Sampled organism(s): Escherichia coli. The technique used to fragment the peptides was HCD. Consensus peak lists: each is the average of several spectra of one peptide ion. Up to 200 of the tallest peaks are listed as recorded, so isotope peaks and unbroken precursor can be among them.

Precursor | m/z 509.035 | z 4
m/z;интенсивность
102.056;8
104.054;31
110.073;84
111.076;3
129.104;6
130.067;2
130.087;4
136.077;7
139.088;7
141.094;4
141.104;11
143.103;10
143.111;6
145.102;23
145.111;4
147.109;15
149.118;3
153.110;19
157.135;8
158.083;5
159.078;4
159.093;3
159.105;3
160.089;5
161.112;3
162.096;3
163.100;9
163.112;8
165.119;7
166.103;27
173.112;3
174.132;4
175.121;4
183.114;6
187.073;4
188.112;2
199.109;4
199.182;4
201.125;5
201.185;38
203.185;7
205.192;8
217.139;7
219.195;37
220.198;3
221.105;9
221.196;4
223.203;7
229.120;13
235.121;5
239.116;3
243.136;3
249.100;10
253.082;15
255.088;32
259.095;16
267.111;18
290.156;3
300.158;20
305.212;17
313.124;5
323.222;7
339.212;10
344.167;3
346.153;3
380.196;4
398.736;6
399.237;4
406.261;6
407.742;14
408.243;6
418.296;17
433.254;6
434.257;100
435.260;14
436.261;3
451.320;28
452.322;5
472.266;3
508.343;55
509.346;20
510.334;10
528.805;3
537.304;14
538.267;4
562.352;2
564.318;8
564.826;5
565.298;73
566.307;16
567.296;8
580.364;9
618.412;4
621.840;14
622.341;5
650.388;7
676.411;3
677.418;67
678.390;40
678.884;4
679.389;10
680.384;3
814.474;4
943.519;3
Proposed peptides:
1. [iTRAQ8plex]-EMLLDAIEHPEK[iTRAQ8plex] | confident
Mods: an iTRAQ 8-plex tag on the N-terminus and an iTRAQ 8-plex tag on K12 | Molecular formula: C76[13C]14H149N21[15N]2O27S | Theoretical neutral mass: 2032.1124 Da | Matched intensity: 55% | Stretches of unproven order: D5-A6
Explained peaks:
m/z 451.32: y1 +K[iTRAQ8plex]
m/z 580.36: y2 +E
m/z 677.42: y3 +P
m/z 339.21: y3++
m/z 814.47: y4 +H
m/z 407.74: y4++
m/z 943.52: y5 +E
m/z 472.27: y5++
m/z 528.81: y6++ +I
m/z 621.84: y8++ +DA
m/z 434.26: b1 +[iTRAQ8plex]-E
m/z 565.30: b2 +M
m/z 678.39: b3 +L
m/z 562.35: y2-H2O
m/z 398.74: y4-H2O++
m/z 406.26: a1
m/z 537.30: a2
m/z 650.39: a3
m/z 159.08: DA-CO internal
m/z 187.07: DA internal
m/z 201.13: LD-CO internal
m/z 229.12: LD internal
m/z 235.12: HP internal
m/z 239.12: EH-CO internal
m/z 243.14: IE internal
m/z 249.10: EH-H2O internal
m/z 267.11: EH internal
m/z 300.16: LDA internal
m/z 380.20: IEH internal
m/z 102.06: E immonium
m/z 104.05: M immonium
m/z 110.07: H immonium
m/z 305.21: intact tag
m/z 111.08: H immonium M+1
m/z 399.24: y4-H2O++ M+1
m/z 408.24: y4++ M+1
m/z 435.26: b1 M+1
m/z 436.26: b1 M+2
m/z 452.32: y1 M+1
m/z 566.31: b2 M+1
m/z 622.34: y8++ M+1
m/z 679.39: b3 M+1
m/z 680.38: b3 M+2